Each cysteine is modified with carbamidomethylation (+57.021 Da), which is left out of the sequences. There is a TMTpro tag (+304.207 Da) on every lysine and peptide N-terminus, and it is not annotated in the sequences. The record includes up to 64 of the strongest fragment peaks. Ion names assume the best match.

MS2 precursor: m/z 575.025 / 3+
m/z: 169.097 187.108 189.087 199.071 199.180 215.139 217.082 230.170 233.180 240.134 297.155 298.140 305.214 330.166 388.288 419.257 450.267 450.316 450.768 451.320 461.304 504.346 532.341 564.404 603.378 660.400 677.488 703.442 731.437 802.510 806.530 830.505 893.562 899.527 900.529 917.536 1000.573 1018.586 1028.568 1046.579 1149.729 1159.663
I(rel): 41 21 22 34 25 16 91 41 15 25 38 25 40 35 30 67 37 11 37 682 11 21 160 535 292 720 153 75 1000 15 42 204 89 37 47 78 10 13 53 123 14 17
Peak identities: [(451.32, "y(1)+"), (564.40, "y(2)+"), (677.49, "y(3)+"), (806.53, "y(4)+"), (893.56, "y(5)+"), (419.26, "b(1)+"), (532.34, "b(2)+"), (603.38, "b(3)+"), (660.40, "b(4)+"), (731.44, "b(5)+"), (830.51, "b(6)+"), (917.54, "b(7)+"), (1046.58, "b(8)+"), (1159.66, "b(9)+"), (899.53, "b(7)-H2O+"), (1028.57, "b(8)-H2O+"), (504.35, "a(2)+"), (703.44, "a(5)+"), (802.51, "a(6)+"), (1018.59, "a(8)+"), (169.10, "internal-VS-H2O"), (187.11, "internal-VS"), (189.09, "internal-SE-CO"), (199.07, "internal-SE-H2O"), (217.08, "internal-SE"), (330.17, "internal-SEL"), (305.21, "tag ion")]
Rank 1: NLAGAVSELLK
How sure: confident, 99%
Alternative assignments: none close
Share of listed intensity explained: 92% | Cleavages seen: 10 of 10 | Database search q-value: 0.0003 | Source protein: Talin-1 isoform X1 (TLN1, A0A9F2WIY9) | Organism: Python bivittatus | Observed mass: 1722.053 Da

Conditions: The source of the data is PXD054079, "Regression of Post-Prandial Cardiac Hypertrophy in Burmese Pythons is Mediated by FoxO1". The sample derives from Python bivittatus. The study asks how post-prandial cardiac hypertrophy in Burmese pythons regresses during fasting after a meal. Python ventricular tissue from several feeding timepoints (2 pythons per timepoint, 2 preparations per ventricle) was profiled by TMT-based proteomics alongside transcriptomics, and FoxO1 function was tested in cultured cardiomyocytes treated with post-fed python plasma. Sample conditions: material: heart ventricle tissue; mixed: pooled feeding timepoints (TMT multiplex). Digestion protease: trypsin. MS instrument: Q Exactive HF-X. Peaks come from MaxQuant's processed lists, in which most multiply charged fragments are given as 1+.